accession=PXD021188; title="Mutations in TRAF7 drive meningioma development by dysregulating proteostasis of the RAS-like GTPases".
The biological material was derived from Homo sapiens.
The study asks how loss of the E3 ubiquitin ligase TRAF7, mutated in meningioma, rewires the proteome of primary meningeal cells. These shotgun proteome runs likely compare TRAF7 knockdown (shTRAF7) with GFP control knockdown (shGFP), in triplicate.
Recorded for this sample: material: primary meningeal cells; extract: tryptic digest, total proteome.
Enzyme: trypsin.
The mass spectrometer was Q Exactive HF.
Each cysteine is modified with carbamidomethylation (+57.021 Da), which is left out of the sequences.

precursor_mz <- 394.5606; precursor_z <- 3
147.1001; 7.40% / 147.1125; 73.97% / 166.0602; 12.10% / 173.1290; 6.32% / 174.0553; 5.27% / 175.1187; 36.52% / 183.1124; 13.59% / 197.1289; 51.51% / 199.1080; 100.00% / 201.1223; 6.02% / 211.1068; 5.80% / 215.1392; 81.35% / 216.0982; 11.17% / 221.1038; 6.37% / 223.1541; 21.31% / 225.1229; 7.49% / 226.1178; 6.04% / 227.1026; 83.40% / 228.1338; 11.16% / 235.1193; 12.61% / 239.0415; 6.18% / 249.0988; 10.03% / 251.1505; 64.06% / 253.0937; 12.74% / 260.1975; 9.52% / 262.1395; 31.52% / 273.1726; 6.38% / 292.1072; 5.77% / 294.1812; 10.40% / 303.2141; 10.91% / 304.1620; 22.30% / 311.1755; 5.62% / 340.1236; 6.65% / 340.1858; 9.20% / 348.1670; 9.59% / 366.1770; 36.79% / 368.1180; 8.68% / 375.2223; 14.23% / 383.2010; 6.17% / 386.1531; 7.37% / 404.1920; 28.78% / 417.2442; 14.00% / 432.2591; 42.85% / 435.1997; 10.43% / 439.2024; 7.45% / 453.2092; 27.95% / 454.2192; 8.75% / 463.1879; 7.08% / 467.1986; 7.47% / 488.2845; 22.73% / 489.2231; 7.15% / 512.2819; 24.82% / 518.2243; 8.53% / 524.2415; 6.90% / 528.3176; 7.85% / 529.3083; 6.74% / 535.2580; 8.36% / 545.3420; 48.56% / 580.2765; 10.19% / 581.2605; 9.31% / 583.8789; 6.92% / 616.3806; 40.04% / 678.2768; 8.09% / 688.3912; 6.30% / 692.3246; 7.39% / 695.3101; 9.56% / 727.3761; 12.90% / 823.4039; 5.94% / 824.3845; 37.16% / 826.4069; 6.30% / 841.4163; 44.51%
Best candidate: LHDSLAIERK
Confidence: near certain
PTMs: none
Chemical formula: C51H88N16O16
Precursor mass error: +3.0 ppm
Protein: Signal peptidase complex subunit 2 (SPCS2, Q15005)
Order taken from the database: L1-H2
Peak identities:
| m/z | ion |
|---|---|
| 147.1125 | y1 |
| 303.2141 | y2 |
| 432.2591 | y3 |
| 545.3420 | y4 |
| 273.1726 | y4++ |
| 616.3806 | y5 |
| 251.1505 | b2 |
| 366.1770 | b3 |
| 453.2092 | b4 |
| 528.3176 | y4-NH3 |
| 348.1670 | b3-H2O |
| 435.1997 | b4-H2O |
| 223.1541 | a2 |
| 340.1236 | internal HDS |